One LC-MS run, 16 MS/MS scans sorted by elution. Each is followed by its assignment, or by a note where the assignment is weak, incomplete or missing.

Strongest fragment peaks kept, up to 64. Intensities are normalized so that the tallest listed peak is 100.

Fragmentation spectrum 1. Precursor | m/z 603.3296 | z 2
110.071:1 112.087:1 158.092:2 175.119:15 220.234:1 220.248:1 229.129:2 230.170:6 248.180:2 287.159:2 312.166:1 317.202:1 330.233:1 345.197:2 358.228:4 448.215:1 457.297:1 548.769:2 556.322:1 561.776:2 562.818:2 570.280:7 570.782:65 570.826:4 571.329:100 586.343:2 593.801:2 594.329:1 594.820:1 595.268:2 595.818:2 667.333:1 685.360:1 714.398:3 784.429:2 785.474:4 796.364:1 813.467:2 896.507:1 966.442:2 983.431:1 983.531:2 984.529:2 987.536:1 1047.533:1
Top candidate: [+229.1629]-QVEQVM[+15.9949]AR [very likely, 85%]; alternatively other [long shot, 15%]
Peak assignments: 175.12 y1; 358.23 b1; 457.30 b2; 586.34 b3; 714.40 b4; 813.47 b5; 158.09 y1-NH3; 229.13 y2-NH3; 556.32 y5-CH4SO; 685.36 y6-CH4SO; 784.43 y7-CH4SO; 896.51 b6-CH4SO; 330.23 a1; 785.47 a5; 571.33 parent-CH4SO 2+; 594.33 parent-H2O 2+; 594.82 parent-NH3 2+; 112.09 imm. R-NH3; 230.17 tag ion

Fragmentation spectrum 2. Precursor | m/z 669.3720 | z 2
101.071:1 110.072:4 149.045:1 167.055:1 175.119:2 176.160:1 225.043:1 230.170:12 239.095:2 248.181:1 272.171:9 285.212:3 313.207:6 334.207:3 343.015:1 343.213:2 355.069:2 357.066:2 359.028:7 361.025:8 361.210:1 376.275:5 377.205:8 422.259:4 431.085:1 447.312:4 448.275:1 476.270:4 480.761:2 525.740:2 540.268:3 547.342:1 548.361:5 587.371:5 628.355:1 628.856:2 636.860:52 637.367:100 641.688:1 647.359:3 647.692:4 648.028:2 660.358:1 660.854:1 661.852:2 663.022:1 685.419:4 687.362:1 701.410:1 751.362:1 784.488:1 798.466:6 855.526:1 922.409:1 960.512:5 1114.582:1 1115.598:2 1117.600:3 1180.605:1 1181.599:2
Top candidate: [+229.1629]-M[+15.9949]YPNPNK[+229.1629] [likely, 70%]; alternatively other [long shot, 30%]
Peak assignments: 376.28 y1; 587.37 y3; 701.41 y4; 798.47 y5; 377.21 b1; 540.27 b2; 751.36 b4; 476.27 b2-CH4SO; 687.36 b4-CH4SO; 637.37 parent-CH4SO 2+; 660.36 parent-H2O 2+; 660.85 parent-NH3 2+; 230.17 tag ion

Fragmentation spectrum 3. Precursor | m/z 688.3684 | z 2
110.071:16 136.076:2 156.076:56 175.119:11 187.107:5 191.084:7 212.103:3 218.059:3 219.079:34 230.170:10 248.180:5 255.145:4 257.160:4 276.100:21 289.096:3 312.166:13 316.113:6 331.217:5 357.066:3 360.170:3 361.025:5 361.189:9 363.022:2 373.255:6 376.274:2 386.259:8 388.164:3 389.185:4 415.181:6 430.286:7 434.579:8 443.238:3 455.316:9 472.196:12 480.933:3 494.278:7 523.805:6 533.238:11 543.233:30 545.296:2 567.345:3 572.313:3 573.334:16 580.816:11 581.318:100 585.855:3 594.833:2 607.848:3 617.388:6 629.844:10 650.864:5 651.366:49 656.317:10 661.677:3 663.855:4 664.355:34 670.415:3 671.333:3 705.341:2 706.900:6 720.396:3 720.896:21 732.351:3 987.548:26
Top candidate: M[+15.9949]AGLPK[+229.1629]PTGC[+57.0215]V [toss-up, 40%]; alternatively other [toss-up, 60%]
Peak assignments: 533.24 y5; 987.55 y7; 494.28 y7 2+; 219.08 b2; 276.10 b3; 389.19 b4; 212.10 b3-CH4SO; 191.08 a2; 361.19 a4; 230.17 tag ion

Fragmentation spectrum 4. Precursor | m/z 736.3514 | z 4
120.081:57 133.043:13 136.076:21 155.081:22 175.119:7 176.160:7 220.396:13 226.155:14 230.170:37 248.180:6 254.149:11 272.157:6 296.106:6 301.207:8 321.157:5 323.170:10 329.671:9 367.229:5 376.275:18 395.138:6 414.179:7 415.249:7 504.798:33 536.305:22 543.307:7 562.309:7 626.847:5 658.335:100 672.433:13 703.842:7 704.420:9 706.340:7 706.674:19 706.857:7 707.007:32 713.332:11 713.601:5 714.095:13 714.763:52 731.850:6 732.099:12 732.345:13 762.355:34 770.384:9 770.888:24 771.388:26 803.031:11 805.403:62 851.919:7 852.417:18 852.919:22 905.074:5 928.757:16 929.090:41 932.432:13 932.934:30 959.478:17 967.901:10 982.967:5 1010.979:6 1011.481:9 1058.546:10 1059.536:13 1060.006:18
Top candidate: no peptide assigned

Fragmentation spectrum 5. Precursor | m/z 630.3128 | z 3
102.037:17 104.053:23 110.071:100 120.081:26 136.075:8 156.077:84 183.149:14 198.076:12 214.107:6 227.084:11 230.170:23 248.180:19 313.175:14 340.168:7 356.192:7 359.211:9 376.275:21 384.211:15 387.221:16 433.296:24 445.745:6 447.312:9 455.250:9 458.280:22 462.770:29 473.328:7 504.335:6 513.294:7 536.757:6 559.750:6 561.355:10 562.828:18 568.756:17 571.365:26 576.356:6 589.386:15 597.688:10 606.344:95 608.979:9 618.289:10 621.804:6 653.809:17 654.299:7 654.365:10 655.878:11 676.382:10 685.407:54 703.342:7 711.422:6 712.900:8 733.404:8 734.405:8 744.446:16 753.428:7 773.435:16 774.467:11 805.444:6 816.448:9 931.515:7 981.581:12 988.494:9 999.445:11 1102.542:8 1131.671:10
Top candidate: [+229.1629]-MM[+15.9949]ADGFTHVAVQSLH [toss-up, 55%]; alternatively [+229.1629]-M[+15.9949]MADGFTHVAVQSLH [toss-up, 45%]
Same sequence; the site is what is uncertain.
Peak assignments (best match): 156.08 y1; 356.19 y3; 753.43 y7; 445.75 y8 2+; 999.45 b7; 568.76 b8 2+; 618.29 b9 2+; 653.81 b10 2+; 703.34 b11 2+; 559.75 b8-H2O 2+; 608.98 parent-CH4SO 3+; 104.05 imm. M; 110.07 imm. H; 120.08 imm. F; 230.17 tag ion

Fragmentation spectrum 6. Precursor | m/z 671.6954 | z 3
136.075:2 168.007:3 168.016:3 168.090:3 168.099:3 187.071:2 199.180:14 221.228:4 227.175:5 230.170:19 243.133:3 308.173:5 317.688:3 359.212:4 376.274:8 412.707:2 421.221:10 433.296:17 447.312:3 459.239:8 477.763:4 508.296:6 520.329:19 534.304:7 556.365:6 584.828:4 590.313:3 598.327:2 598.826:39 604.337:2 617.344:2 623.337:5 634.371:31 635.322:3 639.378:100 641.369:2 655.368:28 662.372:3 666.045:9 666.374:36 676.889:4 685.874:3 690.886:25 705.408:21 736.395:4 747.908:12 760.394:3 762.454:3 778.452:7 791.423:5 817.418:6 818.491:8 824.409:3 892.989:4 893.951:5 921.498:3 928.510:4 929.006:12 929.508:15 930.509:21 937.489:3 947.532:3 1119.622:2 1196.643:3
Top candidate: LLGEETAQQLLGHSC[+57.0215]K[+229.1629] [very likely, 90%]
Peak assignments: 376.27 y1; 623.34 y3; 760.39 y4; 817.42 y5; 930.51 y6; 685.87 y10 2+; 736.40 y11 2+; 893.95 y14 2+; 227.18 b2; 1196.64 b11; 824.41 b8-H2O; 199.18 a2; 230.17 tag ion

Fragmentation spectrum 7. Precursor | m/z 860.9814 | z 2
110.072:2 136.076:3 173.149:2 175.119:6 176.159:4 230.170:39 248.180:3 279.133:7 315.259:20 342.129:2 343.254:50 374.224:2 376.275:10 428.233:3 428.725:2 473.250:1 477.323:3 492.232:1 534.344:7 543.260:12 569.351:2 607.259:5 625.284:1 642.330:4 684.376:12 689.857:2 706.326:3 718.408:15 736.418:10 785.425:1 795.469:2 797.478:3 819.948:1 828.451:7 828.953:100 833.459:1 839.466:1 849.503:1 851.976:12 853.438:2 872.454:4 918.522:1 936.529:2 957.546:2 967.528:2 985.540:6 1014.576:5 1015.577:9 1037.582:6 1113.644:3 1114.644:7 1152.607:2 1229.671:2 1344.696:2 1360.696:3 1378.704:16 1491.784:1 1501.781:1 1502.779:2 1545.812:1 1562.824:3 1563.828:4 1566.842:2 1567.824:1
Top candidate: [+229.1629]-LPEDTSIW[+15.9949]GTK[+229.1629] [very likely, 90%]
Peak assignments: 376.28 y1; 477.32 y2; 534.34 y3; 736.42 y4; 849.50 y5; 936.53 y6; 1037.58 y7; 1152.61 y8; 1378.70 y10; 689.86 y10 2+; 343.25 b1; 569.35 b3; 684.38 b4; 785.43 b5; 872.45 b6; 985.54 b7; 718.41 y4-H2O; 918.52 y6-H2O; 1360.70 y10-H2O; 967.53 b7-H2O; 315.26 a1; 957.55 a7; 851.98 parent-H2O 2+; 342.13 PED internal; 230.17 tag ion

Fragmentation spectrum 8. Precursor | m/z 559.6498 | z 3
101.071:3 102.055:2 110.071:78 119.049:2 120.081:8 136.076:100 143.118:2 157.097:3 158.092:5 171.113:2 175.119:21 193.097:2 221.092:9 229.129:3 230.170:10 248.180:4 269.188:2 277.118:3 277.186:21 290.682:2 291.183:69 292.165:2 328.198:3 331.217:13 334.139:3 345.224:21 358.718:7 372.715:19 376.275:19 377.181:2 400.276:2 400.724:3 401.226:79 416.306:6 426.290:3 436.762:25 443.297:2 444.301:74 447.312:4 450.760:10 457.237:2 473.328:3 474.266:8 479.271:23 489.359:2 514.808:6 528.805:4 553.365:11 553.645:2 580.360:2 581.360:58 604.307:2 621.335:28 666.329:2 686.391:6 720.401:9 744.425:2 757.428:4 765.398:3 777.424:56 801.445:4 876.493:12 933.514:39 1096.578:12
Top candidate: [+229.1629]-TLHYGVGVFEGIR [near certain, 99%]
Peak assignments: 175.12 y1; 345.22 y3; 474.27 y4; 621.34 y5; 720.40 y6; 777.42 y7; 876.49 y8; 933.51 y9; 1096.58 y10; 331.22 b1; 444.30 b2; 581.36 b3; 291.18 b3 2+; 744.43 b4; 372.72 b4 2+; 801.45 b5; 401.23 b5 2+; 450.76 b6 2+; 479.27 b7 2+; 528.81 b8 2+; 158.09 y1-NH3; 328.20 y3-NH3; 457.24 y4-NH3; 604.31 y5-NH3; 426.29 b2-H2O; 416.31 a2; 553.37 a3; 553.65 parent-H2O 3+; 143.12 GI-CO internal; 157.10 GV internal; 171.11 GI internal; 193.10 YG-CO internal; 221.09 YG internal; 277.12 FE internal; 334.14 FEG internal; 377.18 YGVG internal; 102.06 imm. E; 110.07 imm. H; 120.08 imm. F; 136.08 imm. Y; 230.17 tag ion

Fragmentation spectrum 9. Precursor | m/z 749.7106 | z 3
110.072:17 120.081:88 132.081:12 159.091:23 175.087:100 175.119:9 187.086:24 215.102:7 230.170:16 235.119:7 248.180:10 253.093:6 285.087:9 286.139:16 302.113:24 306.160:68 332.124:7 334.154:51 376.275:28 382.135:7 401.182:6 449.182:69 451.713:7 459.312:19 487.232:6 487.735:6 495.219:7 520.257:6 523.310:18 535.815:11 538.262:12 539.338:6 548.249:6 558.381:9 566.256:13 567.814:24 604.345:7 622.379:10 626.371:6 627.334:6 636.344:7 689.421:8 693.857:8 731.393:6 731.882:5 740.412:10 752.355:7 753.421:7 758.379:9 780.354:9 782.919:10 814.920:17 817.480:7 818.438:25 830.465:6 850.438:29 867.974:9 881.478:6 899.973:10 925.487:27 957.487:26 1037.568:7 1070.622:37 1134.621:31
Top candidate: FWDVALEDHPGVQMVM[+15.9949]K[+229.1629] [near certain, 99%]
Peak assignments: 376.28 y1; 523.31 y2; 622.38 y3; 753.42 y4; 881.48 y5; 1037.57 y7; 1134.62 y8; 567.81 y8 2+; 636.34 y9 2+; 693.86 y10 2+; 758.38 y11 2+; 814.92 y12 2+; 850.44 y13 2+; 899.97 y14 2+; 957.49 y15 2+; 334.15 b2; 449.18 b3; 548.25 b4; 459.31 y2-CH4SO; 558.38 y3-CH4SO; 689.42 y4-CH4SO; 817.48 y5-CH4SO; 1070.62 y8-CH4SO; 535.82 y8-CH4SO 2+; 604.35 y9-CH4SO 2+; 782.92 y12-CH4SO 2+; 818.44 y13-CH4SO 2+; 867.97 y14-CH4SO 2+; 925.49 y15-CH4SO 2+; 306.16 a2; 520.26 a4; 215.10 DV internal; 235.12 HP internal; 253.09 DH internal; 286.14 DVA internal; 302.11 WD internal; 382.14 EDH internal; 401.18 WDV internal; 495.22 LEDH internal; 110.07 imm. H; 120.08 imm. F; 159.09 imm. W; 230.17 tag ion

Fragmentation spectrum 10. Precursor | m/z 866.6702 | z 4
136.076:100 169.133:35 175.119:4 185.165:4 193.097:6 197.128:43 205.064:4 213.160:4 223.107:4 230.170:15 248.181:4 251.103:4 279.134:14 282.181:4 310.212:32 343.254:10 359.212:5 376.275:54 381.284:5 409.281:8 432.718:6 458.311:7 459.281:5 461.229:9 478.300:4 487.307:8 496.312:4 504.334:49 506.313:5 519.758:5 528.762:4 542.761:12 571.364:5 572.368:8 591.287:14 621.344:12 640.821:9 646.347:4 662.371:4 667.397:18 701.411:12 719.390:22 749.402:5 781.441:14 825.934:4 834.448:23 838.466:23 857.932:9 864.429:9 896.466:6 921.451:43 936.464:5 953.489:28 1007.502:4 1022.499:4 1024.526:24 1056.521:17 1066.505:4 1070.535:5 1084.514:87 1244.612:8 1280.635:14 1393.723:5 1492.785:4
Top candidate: [+229.1629]-IYDQDGYPVLVSYGQSGM[+15.9949]GYAGDNYQK[+229.1629] at M+1 [near certain, 98%]
Peak assignments: 376.28 y1; 504.33 y2; 667.40 y3; 781.44 y4; 896.47 y5; 953.49 y6; 1024.53 y7; 1244.61 y9; 343.25 b1; 506.31 b2; 621.34 b3; 749.40 b4; 864.43 b5; 921.45 b6; 1084.51 b7; 1280.64 b9; 1393.72 b10; 1492.79 b11; 487.31 y2-NH3; 936.46 y6-NH3; 1007.50 y7-NH3; 1066.51 b7-H2O; 1056.52 a7; 169.13 PV-CO internal; 185.17 VL-CO internal; 197.13 PV internal; 205.06 GM[+15.9949] internal; 213.16 VL internal; 223.11 SY-CO internal; 251.10 SY internal; 310.21 PVL internal; 409.28 PVLV internal; 496.31 PVLVS internal; 136.08 imm. Y; 230.17 tag ion

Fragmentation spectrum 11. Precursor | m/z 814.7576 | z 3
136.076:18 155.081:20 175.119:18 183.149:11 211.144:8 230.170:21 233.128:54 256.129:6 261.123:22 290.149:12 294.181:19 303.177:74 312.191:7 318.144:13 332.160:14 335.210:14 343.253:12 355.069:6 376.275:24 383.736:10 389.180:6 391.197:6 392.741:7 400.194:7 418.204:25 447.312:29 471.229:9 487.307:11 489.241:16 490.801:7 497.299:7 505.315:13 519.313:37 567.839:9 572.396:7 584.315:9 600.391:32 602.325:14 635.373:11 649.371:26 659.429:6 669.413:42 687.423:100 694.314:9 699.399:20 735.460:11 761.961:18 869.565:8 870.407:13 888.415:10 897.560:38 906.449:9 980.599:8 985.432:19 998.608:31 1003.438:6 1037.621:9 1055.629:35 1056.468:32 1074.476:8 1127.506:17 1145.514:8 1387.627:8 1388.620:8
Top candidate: [+229.1629]-IGSLSPLTGPYAADGNDIAN[-17.0265]GAR [likely, 70%]; alternatively other [long shot, 30%]
Peak assignments: 175.12 y1; 303.18 y3; 400.19 y4; 471.23 y5; 584.32 y6; 870.41 y9; 985.43 y10; 1056.47 y11; 1127.51 y12; 1387.63 y14; 694.31 y14 2+; 343.25 b1; 487.31 b3; 600.39 b4; 687.42 b5; 897.56 b7; 998.61 b8; 1055.63 b9; 669.41 b5-H2O; 980.60 b8-H2O; 1037.62 b9-H2O; 572.40 a4; 659.43 a5; 869.57 a7; 155.08 GP internal; 183.15 PL-CO internal; 211.14 PL internal; 233.13 PY-CO internal; 256.13 TGP internal; 261.12 PY internal; 294.18 PLT-H2O internal; 312.19 PLT internal; 318.14 GPY internal; 332.16 PYA internal; 389.18 GPYA internal; 136.08 imm. Y; 230.17 tag ion; 1388.62 y14 isotope

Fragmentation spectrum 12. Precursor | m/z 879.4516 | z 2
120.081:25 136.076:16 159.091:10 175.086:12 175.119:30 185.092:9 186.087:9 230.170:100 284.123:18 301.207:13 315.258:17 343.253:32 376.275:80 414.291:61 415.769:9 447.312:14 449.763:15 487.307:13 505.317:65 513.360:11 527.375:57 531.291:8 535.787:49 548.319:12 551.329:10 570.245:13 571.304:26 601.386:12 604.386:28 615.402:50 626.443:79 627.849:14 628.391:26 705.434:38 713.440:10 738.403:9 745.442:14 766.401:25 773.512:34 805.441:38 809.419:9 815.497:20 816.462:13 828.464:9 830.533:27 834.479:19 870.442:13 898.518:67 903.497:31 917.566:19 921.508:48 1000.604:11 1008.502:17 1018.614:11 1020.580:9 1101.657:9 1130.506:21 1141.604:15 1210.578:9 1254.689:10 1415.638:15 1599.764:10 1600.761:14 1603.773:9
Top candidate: [+229.1629]-LAVDC[+57.0215]GYW[+15.9949]PLYR [very likely, 90%]
Peak assignments: 175.12 y1; 548.32 y4; 1130.51 y8; 1415.64 y11; 343.25 b1; 414.29 b2; 513.36 b3; 628.39 b4; 1008.50 b7; 1210.58 b8; 531.29 y4-NH3; 315.26 a1; 870.44 parent-H2O 2+; 136.08 imm. Y; 159.09 imm. W; 230.17 tag ion

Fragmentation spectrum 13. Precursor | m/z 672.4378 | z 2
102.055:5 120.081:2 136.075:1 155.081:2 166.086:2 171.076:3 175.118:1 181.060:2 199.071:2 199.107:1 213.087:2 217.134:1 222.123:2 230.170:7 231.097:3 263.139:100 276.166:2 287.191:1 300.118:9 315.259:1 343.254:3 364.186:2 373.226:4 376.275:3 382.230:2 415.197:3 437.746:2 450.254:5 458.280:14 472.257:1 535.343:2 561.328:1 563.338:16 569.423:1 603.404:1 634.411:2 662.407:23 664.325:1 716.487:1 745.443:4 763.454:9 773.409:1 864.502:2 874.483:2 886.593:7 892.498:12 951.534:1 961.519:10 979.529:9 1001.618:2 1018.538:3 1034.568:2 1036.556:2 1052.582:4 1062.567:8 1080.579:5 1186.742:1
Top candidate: [+229.1629]-LN[+0.9840]AVLGGIK[+229.1629] [likely, 70%]; alternatively other [long shot, 30%]
Peak assignments: 376.28 y1; 603.40 y4; 716.49 y5; 886.59 y7; 1001.62 y8; 343.25 b1; 458.28 b2; 315.26 a1; 230.17 tag ion

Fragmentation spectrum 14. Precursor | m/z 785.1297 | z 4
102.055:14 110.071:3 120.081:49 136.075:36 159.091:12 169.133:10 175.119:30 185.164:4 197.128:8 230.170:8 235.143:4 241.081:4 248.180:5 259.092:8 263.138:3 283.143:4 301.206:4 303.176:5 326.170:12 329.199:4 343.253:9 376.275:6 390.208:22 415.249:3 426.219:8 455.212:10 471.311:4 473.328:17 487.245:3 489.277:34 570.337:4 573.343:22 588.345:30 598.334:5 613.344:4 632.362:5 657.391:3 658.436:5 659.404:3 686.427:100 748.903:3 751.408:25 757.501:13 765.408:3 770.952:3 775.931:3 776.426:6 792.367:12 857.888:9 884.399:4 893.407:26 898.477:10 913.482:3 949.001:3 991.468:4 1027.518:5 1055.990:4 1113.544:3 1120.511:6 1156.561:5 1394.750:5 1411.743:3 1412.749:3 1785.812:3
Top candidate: LVFTHPFEAGHTMDMAPVEEFYVVSQR [near certain, 99%]
Peak assignments: 175.12 y1; 303.18 y2; 390.21 y3; 489.28 y4; 588.35 y5; 751.41 y6; 898.48 y7; 1027.52 y8; 1156.56 y9; 598.33 b5; 792.37 b14 2+; 857.89 b15 2+; 1785.81 b16; 893.41 b16 2+; 991.47 b18 2+; 1055.99 b19 2+; 1120.51 b20 2+; 570.34 y5-H2O; 884.40 b16-H2O 2+; 185.16 a2; 169.13 PV-CO internal; 197.13 PV internal; 235.14 YV-CO internal; 241.08 EE-H2O internal; 259.09 EE internal; 263.14 YV internal; 326.17 PVE internal; 455.21 PVEE internal; 102.06 imm. E; 110.07 imm. H; 120.08 imm. F; 136.08 imm. Y

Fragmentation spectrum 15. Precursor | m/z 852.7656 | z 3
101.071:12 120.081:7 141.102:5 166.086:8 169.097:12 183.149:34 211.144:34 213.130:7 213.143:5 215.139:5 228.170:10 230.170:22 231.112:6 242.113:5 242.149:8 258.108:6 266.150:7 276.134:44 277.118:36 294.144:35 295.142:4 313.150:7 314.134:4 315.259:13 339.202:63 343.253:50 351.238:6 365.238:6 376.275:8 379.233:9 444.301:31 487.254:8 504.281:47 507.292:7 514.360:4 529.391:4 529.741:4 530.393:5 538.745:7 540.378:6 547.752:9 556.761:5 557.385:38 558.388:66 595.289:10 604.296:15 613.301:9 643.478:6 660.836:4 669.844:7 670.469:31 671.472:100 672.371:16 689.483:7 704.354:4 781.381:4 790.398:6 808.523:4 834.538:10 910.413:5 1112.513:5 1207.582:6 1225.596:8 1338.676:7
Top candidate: [+229.1629]-EGAMEYTTIISATASEPAPLQF [very likely, 90%]
Peak assignments: 166.09 y1; 294.14 y2; 504.28 y4; 672.37 y6; 910.41 b6; 1112.51 b8; 1225.60 b9; 1338.68 b10; 276.13 y2-H2O; 277.12 y2-NH3; 487.25 y4-NH3; 1207.58 b9-H2O; 101.07 imm. Q; 120.08 imm. F; 230.17 tag ion

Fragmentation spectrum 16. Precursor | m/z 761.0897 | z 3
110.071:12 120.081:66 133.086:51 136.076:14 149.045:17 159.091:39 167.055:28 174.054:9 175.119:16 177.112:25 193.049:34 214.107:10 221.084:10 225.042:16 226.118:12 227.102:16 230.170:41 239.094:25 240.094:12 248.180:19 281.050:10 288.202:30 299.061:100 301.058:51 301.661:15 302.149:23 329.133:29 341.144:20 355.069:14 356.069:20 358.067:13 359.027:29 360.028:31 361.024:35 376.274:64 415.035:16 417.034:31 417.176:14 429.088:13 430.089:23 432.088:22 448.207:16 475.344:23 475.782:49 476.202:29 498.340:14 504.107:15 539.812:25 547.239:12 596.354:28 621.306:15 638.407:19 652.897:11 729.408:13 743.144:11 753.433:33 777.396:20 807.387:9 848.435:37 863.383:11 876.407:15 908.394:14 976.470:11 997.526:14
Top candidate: [+229.1629]-RPVVPGDQLILNC[+57.0215]WDIR at M+1 [likely, 70%]; alternatively other [long shot, 30%]
Peak assignments: 175.12 y1; 288.20 y2; 863.38 y6; 976.47 y7; 475.78 b7 2+; 539.81 b8 2+; 596.35 b9 2+; 652.90 b10 2+; 159.09 imm. W; 230.17 tag ion

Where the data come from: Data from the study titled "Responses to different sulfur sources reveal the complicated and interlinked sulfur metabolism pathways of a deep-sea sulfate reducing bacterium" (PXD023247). Organism(s): Oceanidesulfovibrio marinus. The sample: run type: fraction series; strain: CS1; material: cells. Enzyme: trypsin. Mass spectrometer Q Exactive Plus, fragmentation HCD.